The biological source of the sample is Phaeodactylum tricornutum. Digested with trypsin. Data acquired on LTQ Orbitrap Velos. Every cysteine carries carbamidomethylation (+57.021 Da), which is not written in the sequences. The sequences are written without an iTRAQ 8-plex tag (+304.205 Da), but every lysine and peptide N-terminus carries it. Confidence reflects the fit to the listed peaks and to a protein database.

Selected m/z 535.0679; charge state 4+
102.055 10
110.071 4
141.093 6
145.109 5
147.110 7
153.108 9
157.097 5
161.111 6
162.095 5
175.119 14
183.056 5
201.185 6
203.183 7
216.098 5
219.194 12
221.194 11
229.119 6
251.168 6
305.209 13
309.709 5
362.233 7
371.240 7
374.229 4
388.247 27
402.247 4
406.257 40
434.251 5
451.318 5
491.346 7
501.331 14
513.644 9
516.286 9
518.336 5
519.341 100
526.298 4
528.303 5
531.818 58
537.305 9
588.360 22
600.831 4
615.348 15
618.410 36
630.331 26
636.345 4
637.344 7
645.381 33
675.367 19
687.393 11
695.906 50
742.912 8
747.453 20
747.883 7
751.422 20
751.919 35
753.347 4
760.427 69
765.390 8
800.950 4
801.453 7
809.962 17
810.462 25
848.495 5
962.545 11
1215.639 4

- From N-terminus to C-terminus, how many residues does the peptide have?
  Residue count: 13.

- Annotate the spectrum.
  y1 175.12, y3 402.25, y4 516.29, y5 630.33, y6²⁺ 531.82, y7²⁺ 588.36, y8²⁺ 645.38, y9²⁺ 695.91, y10²⁺ 760.43, y11²⁺ 809.96, b1 406.26, b2 519.34, b3 618.41, b4 747.45, b5 848.50, b6 962.55, y9-NH3²⁺ 687.39, y10-H2O²⁺ 751.42, y10-NH3²⁺ 751.92, y11-H2O²⁺ 800.95, y11-NH3²⁺ 801.45, b2-H2O 501.33, a2 491.35, int. TN 216.10, int. VE 229.12, Imm-E 102.06, tag ion 305.21, y11²⁺ iso1 810.46

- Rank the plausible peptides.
    TLVETNIKNNQVR: 99%

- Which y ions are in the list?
  y1, y3, y4, y5, y6, y7, y8, y9, y10 and y11.

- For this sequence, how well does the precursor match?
  -2.4 ppm, based on a calculated m/z of 535.0692.

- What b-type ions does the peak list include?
  b1, b2, b3, b4, b5 and b6.